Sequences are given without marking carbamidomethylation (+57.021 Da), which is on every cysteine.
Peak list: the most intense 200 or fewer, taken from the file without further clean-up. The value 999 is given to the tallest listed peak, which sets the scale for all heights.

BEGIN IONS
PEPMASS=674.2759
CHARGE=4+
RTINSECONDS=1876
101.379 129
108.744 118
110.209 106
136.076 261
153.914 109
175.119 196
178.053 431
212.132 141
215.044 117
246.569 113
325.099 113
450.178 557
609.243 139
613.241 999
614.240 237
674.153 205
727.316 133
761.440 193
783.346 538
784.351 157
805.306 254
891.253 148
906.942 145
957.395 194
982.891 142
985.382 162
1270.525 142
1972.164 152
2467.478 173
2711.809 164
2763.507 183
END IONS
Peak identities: [(136.076, "immonium Y"), (175.119, "y1"), (450.178, "y3"), (613.241, "y4"), (614.240, "y4 13C"), (783.346, "y6"), (784.351, "y6 13C"), (805.306, "b13^2")]
Sequence: QRGESCSEM[Oxidation]RPCDQSSGLYCDR
How sure: fairly confident, 90%
Modifications: oxidation on M9 | Molecular formula: C102H164N36O42S4 | Theoretical neutral mass: 2693.0687 Da | Bond coverage: 5 of 21 | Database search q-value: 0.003

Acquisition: Species listed for the study: Homo sapiens and Mus musculus. The sample: material: cerebrospinal fluid. Enzymatic digestion was performed using trypsin. MS instrument: Q Exactive | fragmentation: HCD.